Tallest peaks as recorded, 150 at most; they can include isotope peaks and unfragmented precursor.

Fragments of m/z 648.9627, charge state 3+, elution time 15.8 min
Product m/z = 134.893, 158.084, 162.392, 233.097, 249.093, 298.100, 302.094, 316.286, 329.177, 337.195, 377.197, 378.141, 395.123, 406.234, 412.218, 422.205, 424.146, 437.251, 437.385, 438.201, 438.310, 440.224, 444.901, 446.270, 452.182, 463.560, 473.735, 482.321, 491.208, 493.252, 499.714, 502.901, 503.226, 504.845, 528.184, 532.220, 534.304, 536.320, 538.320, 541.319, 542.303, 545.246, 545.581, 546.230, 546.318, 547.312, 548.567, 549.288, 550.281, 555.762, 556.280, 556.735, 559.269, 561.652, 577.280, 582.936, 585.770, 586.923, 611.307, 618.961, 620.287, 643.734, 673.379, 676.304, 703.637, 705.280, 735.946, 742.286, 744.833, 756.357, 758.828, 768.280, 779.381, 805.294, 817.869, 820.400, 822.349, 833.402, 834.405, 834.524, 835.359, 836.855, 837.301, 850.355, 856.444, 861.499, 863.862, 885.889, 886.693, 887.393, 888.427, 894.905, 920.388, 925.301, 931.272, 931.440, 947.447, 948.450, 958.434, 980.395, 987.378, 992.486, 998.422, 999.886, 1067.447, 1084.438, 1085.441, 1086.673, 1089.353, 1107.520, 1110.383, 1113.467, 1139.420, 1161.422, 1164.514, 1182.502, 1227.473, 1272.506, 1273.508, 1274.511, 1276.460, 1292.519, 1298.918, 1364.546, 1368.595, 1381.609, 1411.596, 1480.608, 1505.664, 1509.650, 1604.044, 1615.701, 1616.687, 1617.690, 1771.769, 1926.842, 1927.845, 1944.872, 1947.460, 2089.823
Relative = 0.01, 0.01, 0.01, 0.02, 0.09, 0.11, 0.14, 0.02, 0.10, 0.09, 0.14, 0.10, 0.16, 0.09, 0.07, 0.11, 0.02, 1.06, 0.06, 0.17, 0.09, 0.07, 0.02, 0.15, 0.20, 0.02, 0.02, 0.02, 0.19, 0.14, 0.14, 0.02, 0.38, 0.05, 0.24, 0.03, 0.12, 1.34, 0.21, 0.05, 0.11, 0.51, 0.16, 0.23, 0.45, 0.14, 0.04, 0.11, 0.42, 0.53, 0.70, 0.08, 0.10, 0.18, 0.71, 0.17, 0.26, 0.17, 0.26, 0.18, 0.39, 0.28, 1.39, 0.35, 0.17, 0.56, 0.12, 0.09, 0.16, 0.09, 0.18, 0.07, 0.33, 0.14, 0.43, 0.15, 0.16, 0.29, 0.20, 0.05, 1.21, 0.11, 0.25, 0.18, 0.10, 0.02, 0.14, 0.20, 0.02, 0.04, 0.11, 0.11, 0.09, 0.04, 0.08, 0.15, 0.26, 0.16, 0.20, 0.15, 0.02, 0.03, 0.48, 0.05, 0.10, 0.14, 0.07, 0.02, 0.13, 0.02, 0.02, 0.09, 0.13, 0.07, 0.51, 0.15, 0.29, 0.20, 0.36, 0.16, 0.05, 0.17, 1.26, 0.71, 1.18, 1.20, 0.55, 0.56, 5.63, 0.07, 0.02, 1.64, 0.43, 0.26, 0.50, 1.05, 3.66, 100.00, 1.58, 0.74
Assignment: (-17.03)-QSIQHEEYNC(+57.02)HVYVR
How sure: 90%
Competing matches: none close
Modified residues: cyclisation to pyroglutamate on the N-terminus and carbamidomethylation on C10 | Monoisotopic mass: 1943.8584 Da | Precursor mass error: +4.0 ppm | Bond coverage: 12 of 14 | Species: Phytophthora nicotianae | Observed mass: 1943.866 Da | Order not shown by the fragments: Q1-S2, Y13-V14
Peak labels: y5++ = 337.195 | b4-H2O+ = 422.205 | y3+ = 437.251 | b8++ = 499.714 | y4+ = 536.320 | y12+++ = 545.246 | y12+++ isotope = 545.581 | y8++ = 555.762 | b9++ = 556.735 | b5-H2O+ = 559.269 | y13+++ = 582.936 | y9++ = 620.287 | y5+ = 673.379 | b11++ = 705.280 | y6+ = 833.402 | y6+ isotope = 834.405 | b7+ = 835.359 | b14++ = 885.889 | y7+ = 947.447 | y7+ isotope = 948.450 | b8+ = 998.422 | b10+ = 1272.506 | y10+ = 1368.595 | y11+ = 1505.664 | y12-H2O+ = 1615.701 | precursor+ = 1944.872

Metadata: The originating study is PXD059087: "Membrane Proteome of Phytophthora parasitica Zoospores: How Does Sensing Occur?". Sample source (organism): Phytophthora nicotianae. Experimental condition: material: zoospore flagella membrane fraction; time: zoospore stage; medium: V8 liquid medium, then 2% water agar for 7 days, zoospores released in water; extract: membrane-enriched (Mem-PER), SDS-PAGE gel band in-gel tryptic digest. Protein cleavage by trypsin. The mass spectrometer was timsTOF Pro.